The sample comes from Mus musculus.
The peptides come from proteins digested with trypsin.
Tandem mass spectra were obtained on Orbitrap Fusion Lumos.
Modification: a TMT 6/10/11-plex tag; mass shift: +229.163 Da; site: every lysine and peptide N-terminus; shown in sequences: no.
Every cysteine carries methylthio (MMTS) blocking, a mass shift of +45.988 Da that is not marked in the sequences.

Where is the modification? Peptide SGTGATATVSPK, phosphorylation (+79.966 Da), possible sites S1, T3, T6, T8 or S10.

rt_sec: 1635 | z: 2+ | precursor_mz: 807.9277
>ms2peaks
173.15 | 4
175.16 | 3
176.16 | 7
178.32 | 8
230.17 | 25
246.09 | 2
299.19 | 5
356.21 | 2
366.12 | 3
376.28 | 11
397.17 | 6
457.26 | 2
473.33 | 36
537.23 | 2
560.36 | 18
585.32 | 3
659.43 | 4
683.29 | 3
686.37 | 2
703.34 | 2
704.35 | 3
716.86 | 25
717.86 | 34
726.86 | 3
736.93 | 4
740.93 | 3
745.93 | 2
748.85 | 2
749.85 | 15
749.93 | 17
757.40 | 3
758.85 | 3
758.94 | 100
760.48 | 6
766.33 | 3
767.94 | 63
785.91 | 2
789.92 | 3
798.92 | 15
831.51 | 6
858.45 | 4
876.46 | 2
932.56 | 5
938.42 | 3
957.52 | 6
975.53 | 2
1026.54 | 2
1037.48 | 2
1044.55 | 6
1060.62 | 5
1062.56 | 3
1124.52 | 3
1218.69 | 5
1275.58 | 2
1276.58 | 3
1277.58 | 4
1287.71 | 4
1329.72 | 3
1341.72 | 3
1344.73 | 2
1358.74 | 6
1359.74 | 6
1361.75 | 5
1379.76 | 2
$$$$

It sits on S1: S[+79.9663]GTGATATVSPK. What is seen for b1 at 397.17 and y11 at 1218.69 fits S1 and does not fit T3. Take b1 at 397.17, y7 at 932.56 and y11 at 1218.69: this evidence fits S1 and not T6. The modification must be on S1, not on T8, to fit b1 at 397.17, y5 at 760.48 and y6 at 831.51.

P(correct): 0.99
What each peak is: 758.94 precursor-H3PO4++, 473.33 y2, 230.17 tag ion, 560.36 y3, 798.92 precursor-H2O++, 376.28 y1, 1044.55 b10-H3PO4, 760.48 y5, 831.51 y6, 957.52 b9-H3PO4, 397.17 b1, 1218.69 y11, 932.56 y7, 1060.62 y9, 858.45 b8-H3PO4, 659.43 y4, 757.40 b7-H3PO4, 766.33 b6-H2O, 683.29 b5, 1124.52 b10-H2O, 938.42 b8-H2O, 585.32 b5-H3PO4, 457.26 b3-H3PO4, 686.37 b6-H3PO4, 1037.48 b9-H2O, 537.23 b3-H2O, 356.21 b2-H3PO4